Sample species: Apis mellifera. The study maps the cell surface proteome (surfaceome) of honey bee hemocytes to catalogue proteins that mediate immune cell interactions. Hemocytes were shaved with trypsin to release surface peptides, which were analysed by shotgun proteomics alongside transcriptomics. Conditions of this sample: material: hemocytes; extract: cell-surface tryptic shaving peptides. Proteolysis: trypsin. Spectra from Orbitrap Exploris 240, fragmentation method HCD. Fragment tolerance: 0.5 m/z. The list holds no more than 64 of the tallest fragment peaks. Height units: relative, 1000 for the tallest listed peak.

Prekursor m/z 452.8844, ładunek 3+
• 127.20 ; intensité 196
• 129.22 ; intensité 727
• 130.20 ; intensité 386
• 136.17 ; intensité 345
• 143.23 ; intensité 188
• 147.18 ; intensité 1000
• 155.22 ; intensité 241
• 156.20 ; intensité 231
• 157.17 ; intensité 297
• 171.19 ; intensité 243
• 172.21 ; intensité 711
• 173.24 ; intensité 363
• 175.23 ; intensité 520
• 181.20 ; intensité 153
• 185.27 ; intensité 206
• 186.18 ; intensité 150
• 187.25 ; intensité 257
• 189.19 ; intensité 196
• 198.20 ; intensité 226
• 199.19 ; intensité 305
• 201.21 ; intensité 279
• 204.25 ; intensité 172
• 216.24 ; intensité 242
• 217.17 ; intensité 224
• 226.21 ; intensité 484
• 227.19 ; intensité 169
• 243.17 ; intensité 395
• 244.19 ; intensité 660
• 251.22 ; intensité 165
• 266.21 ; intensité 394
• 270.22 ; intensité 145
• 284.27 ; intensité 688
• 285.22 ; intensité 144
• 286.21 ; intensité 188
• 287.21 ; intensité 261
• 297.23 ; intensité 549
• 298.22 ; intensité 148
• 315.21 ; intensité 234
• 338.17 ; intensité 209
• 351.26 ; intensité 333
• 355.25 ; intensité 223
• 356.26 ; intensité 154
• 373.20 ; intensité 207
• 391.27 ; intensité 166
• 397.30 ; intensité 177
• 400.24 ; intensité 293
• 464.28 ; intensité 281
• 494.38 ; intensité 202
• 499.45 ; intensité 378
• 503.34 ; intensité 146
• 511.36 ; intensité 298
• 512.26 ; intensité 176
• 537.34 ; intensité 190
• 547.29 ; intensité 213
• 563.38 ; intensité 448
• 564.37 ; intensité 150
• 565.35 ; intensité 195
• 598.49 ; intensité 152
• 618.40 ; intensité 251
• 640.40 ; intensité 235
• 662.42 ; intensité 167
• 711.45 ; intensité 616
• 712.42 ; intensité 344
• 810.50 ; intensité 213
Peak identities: y1+ (147.18) | y2+ (284.27) | y3+ (397.30) | y3++ (199.19) | y4+ (511.36) | y5+ (640.40) | y6+ (711.45) | y7+ (810.50) | b2+ (175.23) | b5+ (547.29) | b10++ (537.34) | y1-H2O+ (129.22) | y2-H2O+ (266.21) | b3-H2O+ (286.21) | b4-H2O+ (400.24) | y6+ isotope (712.42)
Proposed peptides:
1. SSENEVAENLHK 99%
Mods: none | Calculated monoisotopic mass: 1355.6317 Da | Species: Apis mellifera | Measured neutral mass: 1355.631 Da | Order taken from the database: E3-E5